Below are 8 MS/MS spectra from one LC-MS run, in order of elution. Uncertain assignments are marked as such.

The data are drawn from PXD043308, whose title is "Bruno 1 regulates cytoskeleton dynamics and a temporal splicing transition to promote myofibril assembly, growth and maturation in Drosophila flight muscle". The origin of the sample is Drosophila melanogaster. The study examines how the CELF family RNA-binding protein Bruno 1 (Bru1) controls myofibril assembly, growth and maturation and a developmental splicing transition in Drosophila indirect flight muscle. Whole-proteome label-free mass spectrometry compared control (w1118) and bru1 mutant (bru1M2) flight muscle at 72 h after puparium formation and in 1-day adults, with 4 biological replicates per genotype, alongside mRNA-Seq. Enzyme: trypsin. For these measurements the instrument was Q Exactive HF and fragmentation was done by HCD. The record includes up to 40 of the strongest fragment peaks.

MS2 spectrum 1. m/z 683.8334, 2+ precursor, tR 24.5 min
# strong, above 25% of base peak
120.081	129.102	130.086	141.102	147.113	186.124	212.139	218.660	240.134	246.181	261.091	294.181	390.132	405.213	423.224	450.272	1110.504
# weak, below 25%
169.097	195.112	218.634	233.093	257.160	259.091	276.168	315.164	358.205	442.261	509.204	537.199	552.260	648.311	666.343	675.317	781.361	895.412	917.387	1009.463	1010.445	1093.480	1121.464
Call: AK(cam)TNNDTDGFVK
Assignment confidence: 75%
Could also be: none close
Explained peaks: 147.113 -> y1 +K, 246.181 -> y2 +V, 450.272 -> y4 +GF, 666.343 -> y6 +TD, 781.361 -> y7 +D, 895.412 -> y8 +N, 1009.463 -> y9 +N, 1110.504 -> y10 +T, 648.311 -> y11^2 +K(cam), 257.160 -> b2 +AK(cam), 358.205 -> b3 +T, 917.387 -> b8, 1121.464 -> b10 +GF, 129.102 -> y1-18, 130.086 -> y1-17, 1093.480 -> y10-17, 240.134 -> b2-17, 675.317 -> prec-17^2, 120.081 -> immonium F

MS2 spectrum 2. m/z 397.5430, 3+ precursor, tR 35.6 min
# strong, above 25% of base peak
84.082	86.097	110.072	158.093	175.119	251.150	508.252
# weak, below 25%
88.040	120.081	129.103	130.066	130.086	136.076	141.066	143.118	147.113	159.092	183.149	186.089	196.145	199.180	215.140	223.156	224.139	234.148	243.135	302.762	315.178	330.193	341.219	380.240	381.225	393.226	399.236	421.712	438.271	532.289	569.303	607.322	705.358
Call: HPIHGIDWSK with an M+1 precursor
Assignment confidence: 75%
Could also be: none close
Explained peaks: 147.113 -> y1 +K, 234.148 -> y2 +S, 705.358 -> y6, 421.712 -> y7^2 +H, 243.135 -> b4^2, 129.103 -> y1-18, 130.086 -> y1-17, 330.193 -> b3-18, 84.082 -> immonium K-17, 86.097 -> immonium L/I, 88.040 -> immonium D, 110.072 -> immonium H, 159.092 -> immonium W

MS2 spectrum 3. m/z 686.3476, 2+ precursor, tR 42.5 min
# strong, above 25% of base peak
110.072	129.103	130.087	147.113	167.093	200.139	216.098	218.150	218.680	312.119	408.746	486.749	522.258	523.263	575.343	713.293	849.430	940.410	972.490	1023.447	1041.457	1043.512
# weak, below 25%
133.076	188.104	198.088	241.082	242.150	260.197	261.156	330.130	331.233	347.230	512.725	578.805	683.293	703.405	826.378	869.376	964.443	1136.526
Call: NTLH(cam)C(cam)WATIAK
Assignment confidence: 90%
Could also be: none close
Monoisotopic mass: 1370.6765 Da | Precursor error: +3.0 ppm | Bond coverage: 9 of 10
Explained peaks: 147.113 -> y1 +K, 218.150 -> y2 +A, 331.233 -> y3 +I, 849.430 -> y7, 1043.512 -> y8 +H(cam), 522.258 -> y8^2, 578.805 -> y9^2 +L, 216.098 -> b2 +NT, 523.263 -> b4 +LH(cam), 683.293 -> b5 +C(cam), 869.376 -> b6 +W, 940.410 -> b7 +A, 1041.457 -> b8 +T, 129.103 -> y1-18, 130.087 -> y1-17, 200.139 -> y2-18, 198.088 -> b2-18, 1023.447 -> b8-18, 512.725 -> b8-17^2, 1136.526 -> b9-18, 188.104 -> a2, 110.072 -> immonium H

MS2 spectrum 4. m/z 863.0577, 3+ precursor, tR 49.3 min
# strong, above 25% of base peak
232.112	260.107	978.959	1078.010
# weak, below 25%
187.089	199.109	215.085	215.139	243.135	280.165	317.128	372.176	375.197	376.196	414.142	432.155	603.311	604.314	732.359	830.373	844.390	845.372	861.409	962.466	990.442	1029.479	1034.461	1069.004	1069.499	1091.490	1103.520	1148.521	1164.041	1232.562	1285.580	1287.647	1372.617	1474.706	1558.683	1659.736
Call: C(cam)VGDPTPTVTWSHGETELNESNR with an M+1 precursor
Assignment confidence: 99%
Could also be: none close
Monoisotopic mass: 2585.1452 Da | Bond coverage: 15 of 22
Explained peaks: 376.196 -> y3 +SNR, 732.359 -> y6 +LNE, 861.409 -> y7 +E, 962.466 -> y8 +T, 1091.490 -> y9 +E, 1148.521 -> y10 +G, 1285.580 -> y11 +H, 1372.617 -> y12 +S, 1558.683 -> y13 +W, 1659.736 -> y14 +T, 830.373 -> y14^2, 978.959 -> y17^2 +PTV, 1029.479 -> y18^2 +T, 1078.010 -> y19^2 +P, 1164.041 -> y21^2 +GD, 260.107 -> b2 +C(cam)V, 317.128 -> b3 +G, 432.155 -> b4 +D, 844.390 -> y7-17, 1069.004 -> y19-18^2, 1069.499 -> y19-17^2, 414.142 -> b4-18, 232.112 -> a2, 199.109 -> PT internal, 215.139 -> EL-28 internal, 243.135 -> EL internal

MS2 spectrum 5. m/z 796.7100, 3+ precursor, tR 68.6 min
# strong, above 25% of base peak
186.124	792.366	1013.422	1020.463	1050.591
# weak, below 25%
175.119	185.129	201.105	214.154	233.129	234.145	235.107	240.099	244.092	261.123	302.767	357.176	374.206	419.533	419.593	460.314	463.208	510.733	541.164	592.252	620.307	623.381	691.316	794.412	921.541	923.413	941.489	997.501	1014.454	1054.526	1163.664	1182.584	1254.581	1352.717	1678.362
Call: QIPYIVM(ox)DYDIPMTVEQC(cam)R with an M+1 precursor
Assignment confidence: 90%
Could also be: none close
Monoisotopic mass: 2386.1007 Da | Bond coverage: 8 of 18
Explained peaks: 175.119 -> y1 +R, 463.208 -> y3 +QC(cam), 592.252 -> y4 +E, 691.316 -> y5 +V, 792.366 -> y6 +T, 923.413 -> y7 +M, 1020.463 -> y8 +P, 510.733 -> y8^2, 1254.581 -> b10, 214.154 -> a2, 357.176 -> VEQ internal, 374.206 -> IPY internal, 541.164 -> M(ox)DYD internal, 620.307 -> PYIVM(ox) internal

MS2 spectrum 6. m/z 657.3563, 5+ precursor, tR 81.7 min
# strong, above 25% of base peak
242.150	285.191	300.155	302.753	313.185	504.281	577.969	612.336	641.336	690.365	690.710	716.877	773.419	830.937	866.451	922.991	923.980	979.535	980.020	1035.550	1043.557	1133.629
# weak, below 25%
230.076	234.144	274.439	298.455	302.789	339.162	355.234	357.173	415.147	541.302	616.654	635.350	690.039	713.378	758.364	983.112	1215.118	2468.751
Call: AAGILADVAADNIQLLADLYHLQHLHGNVSK with an M+2 precursor
Assignment confidence: 80%
Could also be: AAGILADVAADN(deam)IQLLADLYHLQHLHGNVSK with an M+1 precursor (5%)
The 1 Da shift has two readings: isotope or deamidation.
Explained peaks, assuming the first: 234.144 -> y2 +SK, 504.281 -> y5 +GNV, 641.336 -> y6 +H, 635.350 -> y11^2, 716.877 -> y12^2 +Y, 773.419 -> y13^2 +L, 830.937 -> y14^2 +D, 866.451 -> y15^2 +A, 577.969 -> y15^3, 922.991 -> y16^2 +L, 979.535 -> y17^2 +L, 1043.557 -> y18^2 +Q, 313.185 -> b4, 612.336 -> b7 +LAD, 285.191 -> a4, 230.076 -> DN internal, 242.150 -> IQ internal, 300.155 -> LAD internal, 355.234 -> IQL internal

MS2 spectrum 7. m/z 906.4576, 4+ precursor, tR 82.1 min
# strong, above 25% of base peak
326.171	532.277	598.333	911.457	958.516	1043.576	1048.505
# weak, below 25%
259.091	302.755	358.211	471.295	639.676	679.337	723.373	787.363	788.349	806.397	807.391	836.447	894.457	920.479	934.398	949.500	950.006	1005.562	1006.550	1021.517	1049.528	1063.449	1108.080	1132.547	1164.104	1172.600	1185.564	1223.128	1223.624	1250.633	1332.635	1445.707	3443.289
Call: EITFENAEELTEEGLPFLILFHHPTDHNSIK with an M+2 precursor
Assignment confidence: 90%
Could also be: none close
Monoisotopic mass: 3619.7835 Da | Bond coverage: 14 of 30
Explained peaks: 598.333 -> y5, 911.457 -> y8 +PTD, 1048.505 -> y9 +H, 1185.564 -> y10 +H, 1332.635 -> y11 +F, 1445.707 -> y12 +L, 723.373 -> y12^2, 836.447 -> y14^2 +LI, 958.516 -> y16^2 +PF, 1043.576 -> y18^2 +GL, 1108.080 -> y19^2 +E, 1172.600 -> y20^2 +E, 1223.128 -> y21^2 +T, 934.398 -> b8, 1063.449 -> b9 +E, 949.500 -> y16-18^2, 950.006 -> y16-17^2, 1006.550 -> y17-17^2, 1164.104 -> y20-17^2, 326.171 -> b3-18, 787.363 -> b7-18, 788.349 -> b7-17, 259.091 -> EE internal, 358.211 -> LPF internal, 471.295 -> LPFL internal, 1223.624 -> y21^2 isotope

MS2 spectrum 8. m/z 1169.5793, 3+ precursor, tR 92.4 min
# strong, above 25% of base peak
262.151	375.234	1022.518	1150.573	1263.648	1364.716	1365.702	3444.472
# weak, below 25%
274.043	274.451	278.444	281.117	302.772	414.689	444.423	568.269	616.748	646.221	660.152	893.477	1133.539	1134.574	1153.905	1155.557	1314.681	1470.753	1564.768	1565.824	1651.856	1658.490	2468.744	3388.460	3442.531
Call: STPTAQNPASWDAANLDISSITLQEFEEILSR with an M+2 precursor
Assignment confidence: 80%
Could also be: none close
Explained peaks: 262.151 -> y2 +SR, 375.234 -> y3 +L, 893.477 -> y7, 1022.518 -> y8 +E, 1150.573 -> y9 +Q, 1263.648 -> y10 +L, 1364.716 -> y11 +T, 1651.856 -> y14 +SSI, 1133.539 -> y9-17, 568.269 -> b6-18